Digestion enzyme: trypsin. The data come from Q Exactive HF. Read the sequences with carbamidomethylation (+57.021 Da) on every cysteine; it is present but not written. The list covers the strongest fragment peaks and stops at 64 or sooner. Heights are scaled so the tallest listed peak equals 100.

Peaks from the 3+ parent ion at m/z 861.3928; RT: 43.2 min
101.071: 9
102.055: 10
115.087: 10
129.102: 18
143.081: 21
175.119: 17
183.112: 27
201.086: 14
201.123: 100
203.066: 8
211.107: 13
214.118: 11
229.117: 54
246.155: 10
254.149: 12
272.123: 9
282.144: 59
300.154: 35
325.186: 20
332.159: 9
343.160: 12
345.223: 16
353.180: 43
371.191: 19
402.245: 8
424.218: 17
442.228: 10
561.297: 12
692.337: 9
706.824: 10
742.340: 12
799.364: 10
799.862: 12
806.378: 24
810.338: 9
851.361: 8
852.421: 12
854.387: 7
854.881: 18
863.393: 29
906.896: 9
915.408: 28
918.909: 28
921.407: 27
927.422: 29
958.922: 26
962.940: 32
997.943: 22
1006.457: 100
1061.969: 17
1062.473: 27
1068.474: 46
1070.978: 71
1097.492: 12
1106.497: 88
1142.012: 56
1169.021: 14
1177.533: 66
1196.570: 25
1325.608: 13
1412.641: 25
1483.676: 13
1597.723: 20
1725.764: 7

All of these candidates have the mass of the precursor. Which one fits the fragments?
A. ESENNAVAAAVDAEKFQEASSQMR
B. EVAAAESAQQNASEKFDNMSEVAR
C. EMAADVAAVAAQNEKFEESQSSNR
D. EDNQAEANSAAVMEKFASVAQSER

B
Count of matched b and y ions: 1 for A, 30 for B, 1 for C and 2 for D.

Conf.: 90%
Assignments:
  101.071 imm(Q)
  102.055 a1
  115.087 int AA-CO
  143.081 int AA
  175.119 y1
  201.086 int AE
  201.123 a2
  211.107 b2-H2O
  214.118 int AAA
  229.117 b2
  246.155 y2
  272.123 int AAE
  282.144 b3-H2O
  300.154 b3
  343.160 int AAAE
  345.223 y3
  353.180 b4-H2O
  371.191 b4
  424.218 b5-H2O
  442.228 b5
  561.297 y5
  692.337 y6
  706.824 y12²⁺
  742.340 y13²⁺
  799.364 y14²⁺
  799.862 y14²⁺+i
  806.378 y7
  854.387 y15-H2O²⁺
  854.881 y15-NH3²⁺
  863.393 y15²⁺
  918.909 y16-NH3²⁺
  921.407 y8
  927.422 y16²⁺
  962.940 y17²⁺
  997.943 y18-NH3²⁺
  1006.457 y18²⁺
  1061.969 y19-H2O²⁺
  1062.473 y19-NH3²⁺
  1068.474 y9
  1070.978 y19²⁺
  1097.492 y20-H2O²⁺
  1106.497 y20²⁺
  1142.012 y21²⁺
  1169.021 b22²⁺
  1177.533 y22²⁺
  1196.570 y10
  1325.608 y11
  1412.641 y12
  1483.676 y13
  1597.723 y14
  1725.764 y15